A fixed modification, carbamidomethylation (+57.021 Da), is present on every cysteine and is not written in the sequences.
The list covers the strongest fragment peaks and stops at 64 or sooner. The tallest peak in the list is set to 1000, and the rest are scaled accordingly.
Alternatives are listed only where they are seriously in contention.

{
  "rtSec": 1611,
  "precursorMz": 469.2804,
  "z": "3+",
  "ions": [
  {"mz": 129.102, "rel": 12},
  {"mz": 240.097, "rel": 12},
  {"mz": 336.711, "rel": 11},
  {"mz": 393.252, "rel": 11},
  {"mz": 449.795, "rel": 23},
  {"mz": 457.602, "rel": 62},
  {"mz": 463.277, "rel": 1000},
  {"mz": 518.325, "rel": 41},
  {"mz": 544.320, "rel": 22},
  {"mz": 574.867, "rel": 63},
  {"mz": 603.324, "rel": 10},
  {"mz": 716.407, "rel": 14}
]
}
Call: EQLHLLKQQLR
Posterior probability: 99%
Theoretical neutral mass: 1404.8201 Da
Precursor mass error: -0.5 ppm
Backbone bonds with an ion: 6 of 10
Measured neutral mass: 1404.819 Da
Fragment matches: 240.097 [b2-H2O] | 336.711 [y5(2+)] | 393.252 [y6(2+)] | 449.795 [y7(2+)] | 463.277 [parent-H2O(3+)] | 518.325 [y8(2+)] | 544.320 [y4] | 574.867 [y9(2+)] | 603.324 [b5-H2O] | 716.407 [b6-H2O]

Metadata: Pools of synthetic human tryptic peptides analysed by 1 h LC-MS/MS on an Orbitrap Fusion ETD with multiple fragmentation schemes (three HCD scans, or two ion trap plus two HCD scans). Experimental condition: run type: standard. The spectra were recorded with HCD fragmentation. Sample: chemically synthesised peptides.